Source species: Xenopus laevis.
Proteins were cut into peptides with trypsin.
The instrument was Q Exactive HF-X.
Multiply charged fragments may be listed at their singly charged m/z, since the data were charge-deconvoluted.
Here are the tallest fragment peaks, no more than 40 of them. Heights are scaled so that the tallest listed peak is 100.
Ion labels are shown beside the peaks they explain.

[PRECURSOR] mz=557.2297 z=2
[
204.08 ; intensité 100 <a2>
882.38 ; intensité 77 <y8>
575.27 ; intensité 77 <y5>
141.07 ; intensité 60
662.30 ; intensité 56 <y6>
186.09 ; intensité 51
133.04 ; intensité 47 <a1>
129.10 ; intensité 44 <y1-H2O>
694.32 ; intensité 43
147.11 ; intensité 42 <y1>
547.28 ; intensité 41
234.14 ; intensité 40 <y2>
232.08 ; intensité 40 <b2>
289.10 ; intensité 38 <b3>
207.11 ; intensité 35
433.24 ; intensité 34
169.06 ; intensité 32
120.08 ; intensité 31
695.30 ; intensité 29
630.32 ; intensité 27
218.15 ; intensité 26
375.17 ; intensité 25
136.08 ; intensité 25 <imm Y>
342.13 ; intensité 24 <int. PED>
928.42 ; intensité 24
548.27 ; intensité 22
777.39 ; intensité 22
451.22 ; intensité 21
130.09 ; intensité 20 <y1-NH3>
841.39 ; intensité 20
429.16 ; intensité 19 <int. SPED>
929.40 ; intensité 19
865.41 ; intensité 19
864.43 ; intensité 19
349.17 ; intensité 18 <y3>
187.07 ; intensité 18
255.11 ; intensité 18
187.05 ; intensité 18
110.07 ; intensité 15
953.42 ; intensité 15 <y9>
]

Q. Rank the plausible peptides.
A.
1) C(cam)AGYSPEDSK	0.99

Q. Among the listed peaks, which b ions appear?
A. b2 and b3.

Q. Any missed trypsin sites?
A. Zero.